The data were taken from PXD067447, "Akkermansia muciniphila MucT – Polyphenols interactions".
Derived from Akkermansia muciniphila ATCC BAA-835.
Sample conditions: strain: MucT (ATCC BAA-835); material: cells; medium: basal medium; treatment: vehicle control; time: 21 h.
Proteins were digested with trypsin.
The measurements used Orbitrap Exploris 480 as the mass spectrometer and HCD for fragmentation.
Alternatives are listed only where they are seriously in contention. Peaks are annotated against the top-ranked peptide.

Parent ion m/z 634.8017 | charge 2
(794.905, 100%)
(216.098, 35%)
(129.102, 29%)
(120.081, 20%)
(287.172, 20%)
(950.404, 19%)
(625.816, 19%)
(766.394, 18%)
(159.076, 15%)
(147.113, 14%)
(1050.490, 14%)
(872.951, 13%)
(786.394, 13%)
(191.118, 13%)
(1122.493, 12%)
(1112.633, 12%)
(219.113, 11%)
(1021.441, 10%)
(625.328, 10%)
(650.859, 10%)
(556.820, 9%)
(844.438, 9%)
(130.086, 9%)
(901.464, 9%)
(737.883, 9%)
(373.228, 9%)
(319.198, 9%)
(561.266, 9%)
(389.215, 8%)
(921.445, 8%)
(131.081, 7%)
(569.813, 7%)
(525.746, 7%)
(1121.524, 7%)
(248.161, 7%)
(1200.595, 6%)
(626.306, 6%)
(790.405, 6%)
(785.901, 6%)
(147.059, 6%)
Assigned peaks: 147.113 = y1+, 248.161 = y2+, 319.198 = y3+, 790.405 = y7+, 921.445 = y8+, 1050.490 = y9+, 525.746 = y9++, 1121.524 = y10+, 561.266 = y10++, 219.113 = b2+, 950.404 = b8+, 1021.441 = b9+, 1122.493 = b10+, 129.102 = y1-H2O+, 130.086 = y1-NH3+, 191.118 = a2+, 120.081 = imm F
Matches: {"FAEMAREDATK": "confident"}
Modified residues: none; Cleavages seen: 7 of 10; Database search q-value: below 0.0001; Species: Akkermansia muciniphila; Measured neutral mass: 1267.589 Da; Residues the ladder does not order: A5-D8